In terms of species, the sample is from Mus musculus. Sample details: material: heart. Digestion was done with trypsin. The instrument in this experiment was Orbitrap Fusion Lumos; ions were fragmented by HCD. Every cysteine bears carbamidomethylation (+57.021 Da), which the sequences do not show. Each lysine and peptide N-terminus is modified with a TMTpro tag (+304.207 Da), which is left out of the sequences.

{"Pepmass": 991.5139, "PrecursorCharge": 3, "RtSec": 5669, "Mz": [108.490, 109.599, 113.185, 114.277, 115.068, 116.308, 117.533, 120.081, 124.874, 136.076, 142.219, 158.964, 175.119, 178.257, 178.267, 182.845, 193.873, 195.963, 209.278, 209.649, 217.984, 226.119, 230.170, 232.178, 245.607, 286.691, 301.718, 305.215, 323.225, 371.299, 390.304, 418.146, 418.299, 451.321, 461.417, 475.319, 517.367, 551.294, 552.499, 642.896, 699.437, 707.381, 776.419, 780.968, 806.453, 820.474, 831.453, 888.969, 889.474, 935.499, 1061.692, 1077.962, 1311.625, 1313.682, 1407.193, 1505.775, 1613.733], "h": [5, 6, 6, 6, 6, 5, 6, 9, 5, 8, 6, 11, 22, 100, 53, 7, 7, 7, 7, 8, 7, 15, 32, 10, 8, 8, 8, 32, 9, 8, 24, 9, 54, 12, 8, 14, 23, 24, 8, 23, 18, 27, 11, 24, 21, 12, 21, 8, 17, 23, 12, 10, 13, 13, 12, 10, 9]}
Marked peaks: y1 +R at 175.119; y5 at 551.294; y7 +GV at 707.381; y8 +V at 806.453; y9 +E at 935.499; y12++ +YMK at 831.453; y13++ +D at 888.969; b1 +L at 418.299; b2 +V at 517.367; b5 +SSE at 820.474; b18++ at 1313.682; a1 at 390.304; immonium F at 120.081; immonium Y at 136.076; tag ion at 305.215; y13++ M+1 at 889.474
Leading candidate: LVSSENFDDYMKEVGVGFATR
Assignment confidence: 99%
Monoisotopic mass: 2971.5247 Da | Backbone bonds with an ion: 11 of 20 | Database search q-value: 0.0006 | Protein match: Fatty acid-binding protein, adipocyte (Fabp4, P04117) | Protein positions: 11-31 | Taxon: Mus musculus | Precursor neutral mass: 2971.520 Da